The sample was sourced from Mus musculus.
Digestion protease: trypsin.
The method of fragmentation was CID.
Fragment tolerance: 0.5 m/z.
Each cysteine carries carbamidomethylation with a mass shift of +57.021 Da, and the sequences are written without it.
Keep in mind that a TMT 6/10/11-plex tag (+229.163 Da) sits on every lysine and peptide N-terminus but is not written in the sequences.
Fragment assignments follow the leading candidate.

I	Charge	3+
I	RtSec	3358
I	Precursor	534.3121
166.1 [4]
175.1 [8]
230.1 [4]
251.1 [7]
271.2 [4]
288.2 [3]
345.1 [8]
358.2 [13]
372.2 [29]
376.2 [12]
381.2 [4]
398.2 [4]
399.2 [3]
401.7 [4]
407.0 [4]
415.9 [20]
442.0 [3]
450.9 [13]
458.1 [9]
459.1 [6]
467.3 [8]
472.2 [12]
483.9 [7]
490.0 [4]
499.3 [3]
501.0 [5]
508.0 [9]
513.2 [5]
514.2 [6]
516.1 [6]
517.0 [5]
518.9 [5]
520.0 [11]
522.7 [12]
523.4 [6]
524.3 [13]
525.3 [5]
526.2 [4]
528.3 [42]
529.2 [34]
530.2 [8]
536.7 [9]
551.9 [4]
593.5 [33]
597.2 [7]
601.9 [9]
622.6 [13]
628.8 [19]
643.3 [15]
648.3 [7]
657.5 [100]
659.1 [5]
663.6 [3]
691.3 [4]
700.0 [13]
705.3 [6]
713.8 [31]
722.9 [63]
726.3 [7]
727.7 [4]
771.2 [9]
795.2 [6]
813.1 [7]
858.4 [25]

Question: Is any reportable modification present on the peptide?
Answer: No modification to report.

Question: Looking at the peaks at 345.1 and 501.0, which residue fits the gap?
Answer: Gap 155.9: arginine (R), residue mass 156.1.

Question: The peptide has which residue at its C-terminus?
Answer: R (arginine).

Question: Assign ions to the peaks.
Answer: 175.1 y(1), 288.2 y(2), 771.2 y(6), 858.4 y(7), 628.8 y(10) 2+, 345.1 b(1), 501.0 b(2), 372.2 b(4) 2+, 472.2 b(6) 2+, 536.7 b(7) 2+, 593.5 b(8) 2+, 657.5 b(9) 2+, 713.8 b(10) 2+, 597.2 b(3)-NH3, 726.3 b(4)-NH3, 415.9 y(3) or b(5) 2+, 528.3 precursor-H2O 3+

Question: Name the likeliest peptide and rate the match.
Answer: DRLESLELQLR
P(correct): 0.99
Alternative assignments: n/a

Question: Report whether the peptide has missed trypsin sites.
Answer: 1 in total, after R2.

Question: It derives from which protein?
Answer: Neuronal pentraxin-2 (Nptx2, O70340), residues 134 to 144.